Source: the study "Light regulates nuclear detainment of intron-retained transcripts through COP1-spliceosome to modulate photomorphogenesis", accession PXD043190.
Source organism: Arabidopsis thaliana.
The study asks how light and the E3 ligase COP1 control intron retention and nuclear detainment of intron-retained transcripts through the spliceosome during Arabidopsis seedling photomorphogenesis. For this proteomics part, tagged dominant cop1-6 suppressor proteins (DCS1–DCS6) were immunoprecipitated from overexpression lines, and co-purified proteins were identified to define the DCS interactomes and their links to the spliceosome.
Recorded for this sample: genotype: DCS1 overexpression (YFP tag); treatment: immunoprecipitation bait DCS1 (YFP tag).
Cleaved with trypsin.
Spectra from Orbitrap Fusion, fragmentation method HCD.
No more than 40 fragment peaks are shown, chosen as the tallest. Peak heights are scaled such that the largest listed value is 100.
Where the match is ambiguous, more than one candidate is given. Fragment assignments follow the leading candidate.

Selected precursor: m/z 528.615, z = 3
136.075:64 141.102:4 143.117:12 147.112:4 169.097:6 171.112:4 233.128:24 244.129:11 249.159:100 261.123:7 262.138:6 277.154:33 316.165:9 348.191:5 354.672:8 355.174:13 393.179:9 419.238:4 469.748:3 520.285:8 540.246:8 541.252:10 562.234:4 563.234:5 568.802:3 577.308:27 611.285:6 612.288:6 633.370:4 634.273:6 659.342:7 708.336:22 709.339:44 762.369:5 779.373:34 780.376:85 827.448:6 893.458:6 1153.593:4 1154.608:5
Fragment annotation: {"imm. Y": 136.08, "a(2)": 143.12, "b(2)": 171.11, "y(3)": 419.24, "y(8)-NH3++": 469.75, "y(4)": 520.29, "y(10)++": 577.31, "y(5)": 633.37, "y(7)": 827.45, "y(10)": 1153.59}
Best hit: AVPYPTQGHITPFR (prob. 0.90)
Modifications: none | Monoisotopic mass: 1582.8256 Da | Explained intensity: 22% | Backbone bonds with an ion: 6 of 13 | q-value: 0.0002 | Specificity: one end was not made by the enzyme | Order not shown by the fragments: A1-V2, P3-Y4, P5-Q7, G8-H9, P12-R14